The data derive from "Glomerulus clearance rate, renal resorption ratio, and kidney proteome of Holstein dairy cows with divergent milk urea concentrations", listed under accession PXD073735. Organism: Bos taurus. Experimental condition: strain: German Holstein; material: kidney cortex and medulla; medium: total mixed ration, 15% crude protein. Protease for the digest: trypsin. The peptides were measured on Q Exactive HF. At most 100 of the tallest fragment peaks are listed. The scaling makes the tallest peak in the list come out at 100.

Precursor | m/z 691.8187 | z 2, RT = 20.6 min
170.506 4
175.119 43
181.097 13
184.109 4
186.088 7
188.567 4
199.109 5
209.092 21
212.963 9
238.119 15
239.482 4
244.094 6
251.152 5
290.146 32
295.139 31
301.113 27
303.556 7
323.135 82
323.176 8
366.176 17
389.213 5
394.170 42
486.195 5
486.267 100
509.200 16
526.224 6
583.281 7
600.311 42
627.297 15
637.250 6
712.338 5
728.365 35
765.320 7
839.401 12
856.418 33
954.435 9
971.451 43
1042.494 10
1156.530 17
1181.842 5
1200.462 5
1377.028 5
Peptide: EPGGADQQNPVDR
Est. probability: 99%
PTMs: none
Calculated mass: 1381.6222 Da
Precursor mass error: +0.5 ppm
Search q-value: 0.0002
Protein match: Lysophosphatidic acid phosphatase type 6 (ACP6, A6H757)
Protein positions: 33-45
Species: Bos taurus
Termini: one end was not made by the enzyme
Order taken from the database: none
Ion assignments:
175.119	y1
186.088	internal-GGA
199.109	a2
209.092	b2-18
244.094	internal-DQ
290.146	y2
301.113	internal-GGAD
323.135	b4-18
389.213	y3
394.170	b5-18
486.195	internal-DQQN
486.267	y4
509.200	b6-18
526.224	internal-PGGADQ
583.281	y5-17
600.311	y5
627.297	y12(2+)
637.250	b7-18
728.365	y6
765.320	b8-18
839.401	y7-17
856.418	y7
954.435	y8-17
971.451	y8
1042.494	y9
1156.530	y11